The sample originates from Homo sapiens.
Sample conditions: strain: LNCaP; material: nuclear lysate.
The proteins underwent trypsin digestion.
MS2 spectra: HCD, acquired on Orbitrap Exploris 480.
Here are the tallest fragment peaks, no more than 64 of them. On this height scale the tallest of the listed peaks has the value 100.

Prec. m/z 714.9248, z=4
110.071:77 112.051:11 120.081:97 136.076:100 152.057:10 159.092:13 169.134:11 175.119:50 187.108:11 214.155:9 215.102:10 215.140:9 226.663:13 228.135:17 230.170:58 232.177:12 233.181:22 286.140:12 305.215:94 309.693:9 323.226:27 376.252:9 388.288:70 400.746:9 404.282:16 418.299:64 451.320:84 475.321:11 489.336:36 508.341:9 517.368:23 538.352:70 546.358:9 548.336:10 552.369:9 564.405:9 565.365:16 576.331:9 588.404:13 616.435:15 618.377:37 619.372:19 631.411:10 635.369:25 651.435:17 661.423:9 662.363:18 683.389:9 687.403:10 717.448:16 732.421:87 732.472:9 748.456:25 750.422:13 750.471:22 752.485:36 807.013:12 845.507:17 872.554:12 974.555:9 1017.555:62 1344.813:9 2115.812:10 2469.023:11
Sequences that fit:
1. [TMTpro]-IAENLGDVQISDK[TMTpro]ITISK[TMTpro] (confidence 99%)
Chemical formula: C108[13C]21H221N25[15N]6O39
Matched intensity: 43%
Cleavages seen: 12 of 17
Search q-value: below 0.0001
Observed mass: 2855.670 Da
Peaks accounted for: 451.320 y1, 538.352 y2, 651.435 y3, 752.485 y4, 750.471 y8 2+, 807.013 y9 2+, 418.299 b1, 489.336 b2, 618.377 b3, 732.421 b4, 845.507 b5, 1017.555 b7, 286.140 LGD internal, 635.369 SDK[TMTpro] internal, 661.423 DK[TMTpro]I internal, 748.456 ISDK[TMTpro] internal, 305.215 intact tag